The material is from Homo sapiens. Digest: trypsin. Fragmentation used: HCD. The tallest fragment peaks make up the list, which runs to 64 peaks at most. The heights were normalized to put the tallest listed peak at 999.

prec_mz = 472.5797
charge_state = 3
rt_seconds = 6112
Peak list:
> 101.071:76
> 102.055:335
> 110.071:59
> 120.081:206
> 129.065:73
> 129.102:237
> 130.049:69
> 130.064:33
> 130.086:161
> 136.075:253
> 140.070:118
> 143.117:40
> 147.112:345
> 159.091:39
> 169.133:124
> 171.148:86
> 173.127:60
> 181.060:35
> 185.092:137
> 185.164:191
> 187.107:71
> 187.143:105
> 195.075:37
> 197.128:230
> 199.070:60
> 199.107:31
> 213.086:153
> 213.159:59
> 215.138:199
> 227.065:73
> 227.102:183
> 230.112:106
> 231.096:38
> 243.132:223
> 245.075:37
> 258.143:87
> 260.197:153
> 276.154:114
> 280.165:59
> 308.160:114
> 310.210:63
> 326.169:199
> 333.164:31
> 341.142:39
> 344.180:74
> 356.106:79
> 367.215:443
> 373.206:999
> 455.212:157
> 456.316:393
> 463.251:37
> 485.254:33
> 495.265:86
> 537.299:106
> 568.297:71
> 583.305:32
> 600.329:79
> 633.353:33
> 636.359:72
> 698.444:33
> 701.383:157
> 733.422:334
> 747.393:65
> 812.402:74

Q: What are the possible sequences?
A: ETIEIETQVPEK (0.99)

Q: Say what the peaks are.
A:
y1 147.112
y2 276.154
y3 373.206
y3++ 187.107
y5 600.329
y6 701.383
b2 231.096
b3 344.180
y1-H2O 129.102
y1-NH3 130.086
y2-H2O 258.143
y5-NH3 583.305
y8-H2O++ 463.251
b2-H2O 213.086
b3-H2O 326.169
b4-H2O 455.212
b5-H2O 568.297
a1 102.055
internal IEIE 485.254
immonium Q 101.071

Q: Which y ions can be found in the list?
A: y1, y2, y3, y5 and y6.

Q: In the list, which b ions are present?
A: b2 and b3.

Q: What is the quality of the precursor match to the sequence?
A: The expected m/z is 472.5803, making the error -1.3 ppm.